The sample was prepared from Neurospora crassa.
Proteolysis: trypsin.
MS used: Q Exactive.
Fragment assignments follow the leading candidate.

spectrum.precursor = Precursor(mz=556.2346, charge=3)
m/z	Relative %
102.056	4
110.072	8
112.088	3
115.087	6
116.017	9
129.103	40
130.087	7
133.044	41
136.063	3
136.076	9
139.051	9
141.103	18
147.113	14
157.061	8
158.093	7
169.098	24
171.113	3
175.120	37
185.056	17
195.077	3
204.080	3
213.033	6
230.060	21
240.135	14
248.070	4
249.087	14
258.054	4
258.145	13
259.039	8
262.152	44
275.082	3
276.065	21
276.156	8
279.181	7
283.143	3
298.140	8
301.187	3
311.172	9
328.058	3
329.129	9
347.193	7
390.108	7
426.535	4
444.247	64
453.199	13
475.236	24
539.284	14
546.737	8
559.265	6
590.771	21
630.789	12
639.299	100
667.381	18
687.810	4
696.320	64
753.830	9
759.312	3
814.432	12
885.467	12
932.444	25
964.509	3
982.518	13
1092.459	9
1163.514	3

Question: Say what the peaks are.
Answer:
112.088	immonium R-NH3
133.044	a1
136.076	immonium Y
141.103	int PA-CO
158.093	y1-NH3
169.098	int PA
175.120	y1
248.070	a2
258.054	b2-H2O
276.065	b2
329.129	int PAC[+57.0215]
390.108	b3
426.535	y10+++
475.236	y7++
546.737	y8-NH3++
590.771	y9++
630.789	y10-NH3++
639.299	y10++
687.810	y11-NH3++
696.320	y5
753.830	y12++
932.444	y7-NH3
1092.459	y8-NH3
1163.514	y9-NH3

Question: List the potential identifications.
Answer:
1. C[+57.0215]DNPAC[+57.0215]PRPTC[+57.0215]YR, 99%